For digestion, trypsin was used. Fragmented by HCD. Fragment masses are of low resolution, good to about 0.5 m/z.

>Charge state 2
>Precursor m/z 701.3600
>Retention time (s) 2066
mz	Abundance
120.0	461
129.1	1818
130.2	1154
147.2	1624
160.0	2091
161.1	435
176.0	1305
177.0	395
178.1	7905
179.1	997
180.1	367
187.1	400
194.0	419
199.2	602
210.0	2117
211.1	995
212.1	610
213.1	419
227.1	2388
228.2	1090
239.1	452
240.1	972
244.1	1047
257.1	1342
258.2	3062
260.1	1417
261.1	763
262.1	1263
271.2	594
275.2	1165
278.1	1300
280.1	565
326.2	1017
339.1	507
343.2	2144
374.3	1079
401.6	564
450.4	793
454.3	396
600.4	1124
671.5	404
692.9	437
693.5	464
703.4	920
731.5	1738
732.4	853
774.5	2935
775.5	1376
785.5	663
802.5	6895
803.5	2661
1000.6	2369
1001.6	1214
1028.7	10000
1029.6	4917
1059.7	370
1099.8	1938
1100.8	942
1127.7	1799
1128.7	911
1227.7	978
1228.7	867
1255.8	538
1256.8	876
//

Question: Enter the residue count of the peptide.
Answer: It contains 13 residues.

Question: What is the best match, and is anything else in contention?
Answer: ARDPSGFAPEVQK - very high

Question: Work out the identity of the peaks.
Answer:
- 147.2: y1+
- 275.2: y2+
- 374.3: y3+
- 600.4: y5+
- 671.5: y6+
- 1059.7: y10+
- 343.2: b3+
- 731.5: b7+
- 802.5: b8+
- 450.4: b9++
- 1028.7: b10+
- 1127.7: b11+
- 1255.8: b12+
- 129.1: y1-H2O+
- 257.1: y2-H2O+
- 258.2: y2-NH3+
- 210.0: b2-H2O+
- 326.2: b3-NH3+
- 785.5: b8-NH3+
- 703.4: a7+
- 774.5: a8+
- 1000.6: a10+
- 1227.7: a12+
- 120.0: F immonium
- 732.4: b7+ 13C
- 803.5: b8+ 13C
- 1029.6: b10+ 13C
- 1128.7: b11+ 13C